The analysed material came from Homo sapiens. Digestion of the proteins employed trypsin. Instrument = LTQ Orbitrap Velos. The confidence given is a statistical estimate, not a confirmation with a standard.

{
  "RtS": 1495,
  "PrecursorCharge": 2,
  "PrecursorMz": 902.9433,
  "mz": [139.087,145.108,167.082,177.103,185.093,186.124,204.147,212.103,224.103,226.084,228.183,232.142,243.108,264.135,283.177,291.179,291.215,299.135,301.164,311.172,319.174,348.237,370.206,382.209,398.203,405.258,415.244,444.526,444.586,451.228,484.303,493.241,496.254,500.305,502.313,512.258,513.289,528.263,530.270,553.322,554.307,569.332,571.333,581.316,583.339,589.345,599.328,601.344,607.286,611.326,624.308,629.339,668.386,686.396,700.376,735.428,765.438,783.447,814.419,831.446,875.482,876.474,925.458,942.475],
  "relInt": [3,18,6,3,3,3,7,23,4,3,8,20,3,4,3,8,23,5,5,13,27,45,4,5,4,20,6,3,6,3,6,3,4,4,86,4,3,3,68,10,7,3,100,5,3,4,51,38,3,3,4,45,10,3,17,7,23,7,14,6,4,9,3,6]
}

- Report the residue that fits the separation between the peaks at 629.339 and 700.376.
  Taking the difference yields 71.037, in agreement with alanine (A), residue mass 71.037.

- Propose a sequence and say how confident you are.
  1. [+144.1021]-SSPNVANQPPS[+79.9663]PGGK[+144.1021] (prob. 99%)

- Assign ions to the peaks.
  571.333 is y5-H3PO4; 502.313 is y4; 530.270 is b4; 348.237 is y2; 629.339 is b5; 601.344 is a5; 319.174 is b2; 212.103 is int(PN); 765.438 is y7-H3PO4; 291.215 is y1; 405.258 is y3; 232.142 is b1; 145.108 is cleaved tag; 700.376 is b6; 814.419 is b7; 311.172 is int(PNV); 668.386 is y6-H3PO4; 291.179 is a2; 204.147 is a1; 484.303 is y4-H2O; 167.082 is int(SP-H2O); 942.475 is b8; 301.164 is b2-H2O; 299.135 is int(SPN); 382.209 is int(PNVA); 512.258 is b4-H2O; 398.203 is int(SPNV); 496.254 is int(PNVAN); 624.308 is int(PNVANQ); 611.326 is b5-H2O; 243.108 is int(NQ); 185.093 is int(SP); 925.458 is b8-NH3